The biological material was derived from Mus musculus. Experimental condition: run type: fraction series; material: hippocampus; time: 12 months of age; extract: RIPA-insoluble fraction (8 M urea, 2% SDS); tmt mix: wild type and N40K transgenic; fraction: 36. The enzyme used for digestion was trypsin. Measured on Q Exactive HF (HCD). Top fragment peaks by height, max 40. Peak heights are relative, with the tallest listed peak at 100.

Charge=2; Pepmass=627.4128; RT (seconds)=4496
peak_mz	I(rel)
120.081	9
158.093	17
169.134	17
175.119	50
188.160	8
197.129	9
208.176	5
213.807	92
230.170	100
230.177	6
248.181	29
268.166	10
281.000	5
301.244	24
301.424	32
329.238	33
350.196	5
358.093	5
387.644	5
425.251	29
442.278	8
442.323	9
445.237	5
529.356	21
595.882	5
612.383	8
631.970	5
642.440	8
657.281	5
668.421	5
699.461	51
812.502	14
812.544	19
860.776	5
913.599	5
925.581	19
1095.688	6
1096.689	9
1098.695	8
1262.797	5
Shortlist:
1. [+229.1629]-VLSIGLPVAR [high, 99%]
Modified residues: a TMT 6/10/11-plex tag on the N-terminus
Chemical formula: C55[13C]4H105N14[15N]O14
Theoretical neutral mass: 1252.8070 Da
Explained intensity: 63%
Bond coverage: 7 of 9
Precursor neutral mass: 1252.811 Da
Residues whose order the peaks leave open: P7-A9
Ions assigned: y1-NH3+ 158.093; internal PV-CO 169.134; y1+ 175.119; internal PV 197.129; whole tag 230.170; internal GLP 268.166; a1+ 301.244; b1+ 329.238; y4-NH3+ 425.251; y4+ 442.278; b2+ 442.323; b3+ 529.356; y6+ 612.383; b4+ 642.440; b5+ 699.461; y8+ 812.502; b6+ 812.544; y9+ 925.581